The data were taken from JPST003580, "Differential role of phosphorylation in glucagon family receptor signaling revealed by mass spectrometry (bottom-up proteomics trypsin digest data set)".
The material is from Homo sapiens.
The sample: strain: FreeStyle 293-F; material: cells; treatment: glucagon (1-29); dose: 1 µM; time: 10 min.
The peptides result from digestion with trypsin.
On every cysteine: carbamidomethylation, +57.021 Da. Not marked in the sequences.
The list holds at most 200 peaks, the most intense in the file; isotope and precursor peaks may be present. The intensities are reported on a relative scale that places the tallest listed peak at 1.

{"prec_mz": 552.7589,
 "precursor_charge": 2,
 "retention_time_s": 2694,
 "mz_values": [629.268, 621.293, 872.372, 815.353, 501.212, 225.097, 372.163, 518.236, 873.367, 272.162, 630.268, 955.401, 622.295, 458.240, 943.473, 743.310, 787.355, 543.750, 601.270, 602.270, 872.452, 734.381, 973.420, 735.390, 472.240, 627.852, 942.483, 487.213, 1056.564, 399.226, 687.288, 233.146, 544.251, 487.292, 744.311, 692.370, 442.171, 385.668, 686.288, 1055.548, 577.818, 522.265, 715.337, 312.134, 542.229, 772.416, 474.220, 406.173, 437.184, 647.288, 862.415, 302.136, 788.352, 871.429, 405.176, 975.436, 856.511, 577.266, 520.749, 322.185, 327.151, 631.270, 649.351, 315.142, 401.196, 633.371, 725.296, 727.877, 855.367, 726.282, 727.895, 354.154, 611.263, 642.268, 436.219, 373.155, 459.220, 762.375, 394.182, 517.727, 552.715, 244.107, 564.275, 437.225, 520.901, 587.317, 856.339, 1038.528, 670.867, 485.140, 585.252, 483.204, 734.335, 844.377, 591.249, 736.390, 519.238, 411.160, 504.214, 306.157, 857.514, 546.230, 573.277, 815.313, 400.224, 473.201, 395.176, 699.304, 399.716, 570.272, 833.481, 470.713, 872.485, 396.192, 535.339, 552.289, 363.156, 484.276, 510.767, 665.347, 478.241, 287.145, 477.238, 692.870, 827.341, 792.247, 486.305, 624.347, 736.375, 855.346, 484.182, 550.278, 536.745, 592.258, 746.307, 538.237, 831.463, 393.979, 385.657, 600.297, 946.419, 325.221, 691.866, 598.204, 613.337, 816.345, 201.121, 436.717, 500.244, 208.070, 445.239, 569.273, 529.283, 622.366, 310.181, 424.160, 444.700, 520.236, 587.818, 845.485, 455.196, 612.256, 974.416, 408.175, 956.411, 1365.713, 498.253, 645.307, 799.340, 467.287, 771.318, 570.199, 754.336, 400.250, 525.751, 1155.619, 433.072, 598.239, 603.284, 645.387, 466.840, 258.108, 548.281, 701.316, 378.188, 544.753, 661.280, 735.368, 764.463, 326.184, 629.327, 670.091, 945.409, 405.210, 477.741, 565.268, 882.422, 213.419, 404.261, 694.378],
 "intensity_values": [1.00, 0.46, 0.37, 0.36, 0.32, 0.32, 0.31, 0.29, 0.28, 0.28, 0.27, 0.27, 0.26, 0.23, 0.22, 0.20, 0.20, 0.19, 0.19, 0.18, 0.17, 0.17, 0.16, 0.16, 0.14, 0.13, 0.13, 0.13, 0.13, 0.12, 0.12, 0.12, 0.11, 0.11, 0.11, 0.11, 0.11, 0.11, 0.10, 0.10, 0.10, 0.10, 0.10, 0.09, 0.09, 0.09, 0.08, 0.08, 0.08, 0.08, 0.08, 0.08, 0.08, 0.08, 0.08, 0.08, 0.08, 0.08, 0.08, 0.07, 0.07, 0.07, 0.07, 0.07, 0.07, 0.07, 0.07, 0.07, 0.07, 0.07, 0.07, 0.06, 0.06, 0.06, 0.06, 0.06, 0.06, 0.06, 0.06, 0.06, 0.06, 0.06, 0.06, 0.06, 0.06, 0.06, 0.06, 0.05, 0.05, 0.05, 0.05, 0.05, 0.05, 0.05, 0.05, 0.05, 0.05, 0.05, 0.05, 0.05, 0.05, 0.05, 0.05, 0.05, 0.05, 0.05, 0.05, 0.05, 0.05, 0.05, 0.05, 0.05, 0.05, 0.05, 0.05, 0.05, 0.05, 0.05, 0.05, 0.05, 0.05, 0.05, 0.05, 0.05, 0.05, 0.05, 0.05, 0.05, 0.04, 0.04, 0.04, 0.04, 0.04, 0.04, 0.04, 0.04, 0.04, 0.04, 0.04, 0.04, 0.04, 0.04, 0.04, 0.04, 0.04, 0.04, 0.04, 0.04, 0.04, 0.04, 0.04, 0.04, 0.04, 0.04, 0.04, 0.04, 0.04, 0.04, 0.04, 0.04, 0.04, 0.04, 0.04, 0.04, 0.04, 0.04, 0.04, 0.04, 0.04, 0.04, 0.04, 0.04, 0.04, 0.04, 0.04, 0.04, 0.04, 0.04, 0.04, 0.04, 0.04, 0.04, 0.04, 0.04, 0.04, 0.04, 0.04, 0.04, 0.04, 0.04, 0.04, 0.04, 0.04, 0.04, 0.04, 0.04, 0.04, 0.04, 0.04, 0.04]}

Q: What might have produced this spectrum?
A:
  SHFEQWGTL, very high, 99%

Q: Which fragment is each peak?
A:
225.097 b(2)
233.146 y(2)
272.162 y(3)-H2O
315.142 b(5) 2+
354.154 b(3)-H2O
372.163 b(3)
405.176 internal FEQ
408.175 b(6) 2+
458.240 y(4)-H2O
483.204 b(4)-H2O
487.213 b(8) 2+
500.244 y(8)-H2O 2+
501.212 b(4)
543.750 parent-H2O 2+
544.251 parent-H2O 2+ 13C
544.753 parent-H2O 2+ 13C2
611.263 b(5)-H2O
629.268 b(5)
630.268 b(5) 13C
631.270 b(5) 13C2
715.337 y(6)-H2O
787.355 a(6)
788.352 a(6) 13C
815.353 b(6)
844.377 a(7)
855.346 b(7)-NH3
862.415 y(7)-H2O
872.372 b(7)
955.401 b(8)-H2O
956.411 b(8)-H2O 13C
973.420 b(8)
974.416 b(8) 13C